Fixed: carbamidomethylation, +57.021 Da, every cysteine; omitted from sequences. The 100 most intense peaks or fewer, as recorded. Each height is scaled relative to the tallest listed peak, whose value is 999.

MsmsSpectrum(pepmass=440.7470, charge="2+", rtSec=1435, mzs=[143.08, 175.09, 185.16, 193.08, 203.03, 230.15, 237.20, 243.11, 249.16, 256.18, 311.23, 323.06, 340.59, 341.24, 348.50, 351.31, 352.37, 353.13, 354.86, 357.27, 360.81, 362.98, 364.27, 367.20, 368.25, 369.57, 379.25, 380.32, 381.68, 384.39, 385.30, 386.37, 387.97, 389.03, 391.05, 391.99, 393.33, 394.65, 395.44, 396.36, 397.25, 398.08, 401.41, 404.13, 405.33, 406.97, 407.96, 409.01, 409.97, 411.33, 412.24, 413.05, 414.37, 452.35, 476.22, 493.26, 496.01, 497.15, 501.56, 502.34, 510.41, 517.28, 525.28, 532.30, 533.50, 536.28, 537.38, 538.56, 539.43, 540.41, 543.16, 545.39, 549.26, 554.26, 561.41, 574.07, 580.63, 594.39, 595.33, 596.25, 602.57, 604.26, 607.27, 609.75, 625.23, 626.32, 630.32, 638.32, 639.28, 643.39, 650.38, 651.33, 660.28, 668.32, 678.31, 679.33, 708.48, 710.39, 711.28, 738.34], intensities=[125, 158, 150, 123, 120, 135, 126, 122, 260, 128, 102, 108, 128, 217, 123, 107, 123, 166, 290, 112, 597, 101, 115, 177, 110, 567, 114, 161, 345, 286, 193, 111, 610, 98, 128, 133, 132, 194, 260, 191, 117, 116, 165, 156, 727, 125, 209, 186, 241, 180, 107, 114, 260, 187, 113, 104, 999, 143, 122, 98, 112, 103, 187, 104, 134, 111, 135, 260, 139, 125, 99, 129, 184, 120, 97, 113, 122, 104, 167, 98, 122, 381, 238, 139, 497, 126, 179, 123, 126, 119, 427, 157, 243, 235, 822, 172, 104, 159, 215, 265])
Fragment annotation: y4 at 496.01, y5 +E at 625.23, y6 +L at 738.34, y6++ at 369.57, y7++ +A at 405.33, b2 +AA at 143.08, b3 +L at 256.18, y4 iso1 at 497.15, y5 iso1 at 626.32
Rank 1: AALETVDR[+6.0201]
Confidence: fairly confident, 95%
Chemical formula: C30[13C]6H63N11O14
Calculated mass: 879.4757 Da
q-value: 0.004
Source protein: Serine/threonine-protein kinase mTOR (MTOR, P42345)
Residues: 1134-1141
Observed mass: 879.479 Da
Order not fixed by the main ion series: T5-R8

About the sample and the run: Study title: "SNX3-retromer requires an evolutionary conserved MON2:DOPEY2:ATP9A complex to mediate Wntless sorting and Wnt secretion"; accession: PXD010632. Source organism: Homo sapiens. Sample details: strain: RPE-1; material: cell lysate; extract: GFP nanotrap immunoprecipitation; silac channels: GFP (light), GFP-SNX3 (medium), GFP-SNX12 (heavy). The sample was digested using trypsin. Acquired on LTQ Orbitrap Velos with CID. Fragment m/z values are accurate only to about 0.5.